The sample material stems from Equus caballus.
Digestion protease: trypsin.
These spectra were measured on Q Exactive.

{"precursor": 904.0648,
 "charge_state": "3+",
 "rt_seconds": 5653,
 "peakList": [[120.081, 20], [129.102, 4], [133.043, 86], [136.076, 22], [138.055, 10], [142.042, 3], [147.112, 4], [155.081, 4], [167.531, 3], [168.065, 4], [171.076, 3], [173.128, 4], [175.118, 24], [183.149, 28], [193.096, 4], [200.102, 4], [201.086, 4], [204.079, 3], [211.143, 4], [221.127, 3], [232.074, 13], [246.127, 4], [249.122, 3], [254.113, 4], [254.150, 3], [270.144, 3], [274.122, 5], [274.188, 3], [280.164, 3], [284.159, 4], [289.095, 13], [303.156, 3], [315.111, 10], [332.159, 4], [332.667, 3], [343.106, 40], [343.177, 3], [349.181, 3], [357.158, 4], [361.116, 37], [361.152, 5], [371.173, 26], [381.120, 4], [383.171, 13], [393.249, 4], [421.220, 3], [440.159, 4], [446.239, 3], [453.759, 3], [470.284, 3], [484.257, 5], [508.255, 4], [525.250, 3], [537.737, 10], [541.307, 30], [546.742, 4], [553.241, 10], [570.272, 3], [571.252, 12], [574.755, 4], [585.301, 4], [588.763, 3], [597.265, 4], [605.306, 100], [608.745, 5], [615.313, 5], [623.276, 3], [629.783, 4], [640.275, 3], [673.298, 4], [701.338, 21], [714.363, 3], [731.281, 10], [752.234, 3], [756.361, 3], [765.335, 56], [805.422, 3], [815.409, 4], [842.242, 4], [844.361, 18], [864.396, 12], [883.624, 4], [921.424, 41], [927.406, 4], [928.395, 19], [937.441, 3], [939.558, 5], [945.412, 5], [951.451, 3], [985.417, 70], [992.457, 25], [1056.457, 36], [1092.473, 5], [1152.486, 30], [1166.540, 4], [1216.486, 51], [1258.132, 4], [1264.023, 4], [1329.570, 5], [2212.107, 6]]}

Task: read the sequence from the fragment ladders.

Precursor neutral mass is 2709.173 Da (m/z 904.0648, charge state 3+).

y ladder (C-terminus first), start = water + proton (19.018):
y1 175.118: +156.100 = R
y2 274.188: +99.070 = V
y3 421.220: +147.032 = M(+15.99)
y4 508.255: +87.035 = S
y5 605.306: +97.051 = P
y6 765.335: +160.029 = C(+57.02)
y7 928.395: +163.060 = Y
y8 985.417: +57.022 = G
y9 1056.457: +71.040 = A
y10 1216.486: +160.029 = C(+57.02)
y11 1329.570: +113.084 = L/I
Gap between the last y ion and the whole peptide (MH+): 1380.61 = an unresolved gap

b ladder as read from the N-terminus, with a proton (1.007) as the base:
b2 201.086: +200.079 = maybe A + E; order not shown
b3 361.116: +160.030 = C(+57.02)
b5 571.252: +210.136 = maybe L/I + P; order not shown
b6 731.281: +160.029 = C(+57.02)
b7 844.361: +113.080 = L/I
b8 945.412: +101.051 = T
b9 1092.473: +147.061 = F

Between the cleavages of b 1092.473 and y 1329.570, by the precursor mass: 289.14 = an unresolved gap

Together the steps give <gap 200.079>C(+57.02)<gap 210.136>C(+57.02)LTF<gap 289.14>LC(+57.02)AGYC(+57.02)PSM(+15.99)VR, with each open stretch written as its mass. Each L may be isoleucine.

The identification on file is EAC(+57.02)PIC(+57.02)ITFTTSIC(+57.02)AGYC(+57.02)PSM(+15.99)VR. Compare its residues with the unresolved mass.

- EA: calculated 200.080, observed 200.079
- PI: calculated 210.137, observed 210.136
- TTS: calculated 289.127, observed 289.14
The whole peptide comes to 2709.173 Da, against 2709.173 measured.

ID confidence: very high
Peak labels:
mz,ion
175.12,y1
274.19,y2
421.22,y3
508.26,y4
605.31,y5
303.16,y5^2
765.34,y6
383.17,y6^2
928.40,y7
985.42,y8
1056.46,y9
1216.49,y10
608.75,y10^2
1329.57,y11
201.09,b2
361.12,b3
571.25,b5
731.28,b6
844.36,b7
945.41,b8
1092.47,b9
541.31,y5-CH4SO
701.34,y6-CH4SO
864.40,y7-CH4SO
921.42,y8-CH4SO
992.46,y9-CH4SO
1152.49,y10-CH4SO
343.11,b3-H2O
440.16,b4-H2O
553.24,b5-H2O
927.41,b8-H2O
183.15,PI-CO internal
204.08,AC(+57.02)-CO internal
211.14,PI internal
221.13,TF-CO internal
232.07,AC(+57.02) internal
246.13,IC(+57.02)-CO internal
249.12,TF internal
274.12,IC(+57.02) internal
289.10,C(+57.02)AG internal
361.15,SIC(+57.02) internal
371.17,C(+57.02)PI internal
381.12,GYC(+57.02) internal
484.26,PIC(+57.02)I internal
585.30,PIC(+57.02)IT internal
120.08,immonium F
133.04,immonium C(cam)
136.08,immonium Y